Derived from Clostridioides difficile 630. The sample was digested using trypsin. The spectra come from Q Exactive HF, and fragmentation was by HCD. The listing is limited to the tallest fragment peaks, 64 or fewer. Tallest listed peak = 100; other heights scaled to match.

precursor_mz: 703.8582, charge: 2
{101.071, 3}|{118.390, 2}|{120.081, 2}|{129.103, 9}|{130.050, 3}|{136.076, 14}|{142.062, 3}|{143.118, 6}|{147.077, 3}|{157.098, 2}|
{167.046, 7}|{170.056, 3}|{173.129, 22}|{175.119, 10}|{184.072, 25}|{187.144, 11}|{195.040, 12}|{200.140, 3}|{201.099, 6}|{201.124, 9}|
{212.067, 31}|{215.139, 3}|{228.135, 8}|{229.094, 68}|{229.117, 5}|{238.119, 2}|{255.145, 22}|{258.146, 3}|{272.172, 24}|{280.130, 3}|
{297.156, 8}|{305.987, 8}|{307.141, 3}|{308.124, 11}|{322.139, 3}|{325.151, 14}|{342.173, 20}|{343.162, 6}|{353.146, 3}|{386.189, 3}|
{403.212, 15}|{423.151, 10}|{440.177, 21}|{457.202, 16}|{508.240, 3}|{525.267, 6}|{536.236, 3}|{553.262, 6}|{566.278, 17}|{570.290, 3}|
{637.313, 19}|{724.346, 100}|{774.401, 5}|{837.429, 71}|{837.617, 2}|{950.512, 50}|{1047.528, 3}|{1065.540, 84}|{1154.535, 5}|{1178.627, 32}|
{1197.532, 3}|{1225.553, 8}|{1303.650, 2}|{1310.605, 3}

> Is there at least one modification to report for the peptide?
Nope.

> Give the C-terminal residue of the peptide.
R = arginine.

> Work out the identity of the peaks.
136.08 (imm. Y) | 173.13 (internal LS-28) | 175.12 (y1) | 200.14 (internal NL-28) | 201.10 (a2) | 201.12 (internal LS) | 212.07 (b2-17) | 228.14 (internal NL) | 229.09 (b2) | 229.12 (internal LD) | 255.15 (y2-17) | 272.17 (y2) | 322.14 (internal SAY) | 325.15 (b3-17) | 342.17 (b3) | 343.16 (internal NLD) | 386.19 (y3-17) | 403.21 (y3) | 440.18 (b4-17) | 457.20 (b4) | 553.26 (b5-17) | 566.28 (y4) | 570.29 (b5) | 637.31 (y5) | 724.35 (y6) | 837.43 (y7) | 950.51 (y8) | 1047.53 (y9-18) | 1065.54 (y9) | 1178.63 (y10)

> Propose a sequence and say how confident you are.
NNLDLLSAYMPR, very high, 99%

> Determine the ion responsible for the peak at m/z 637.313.
The annotation at m/z 637.313 is y5, which stands for the last 5 residues (AYMPR), charge 1+.

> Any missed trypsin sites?
Missed sites: 0.

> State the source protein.
Uncharacterized protein (CD630_27160, Q183F1), residues 469 to 480.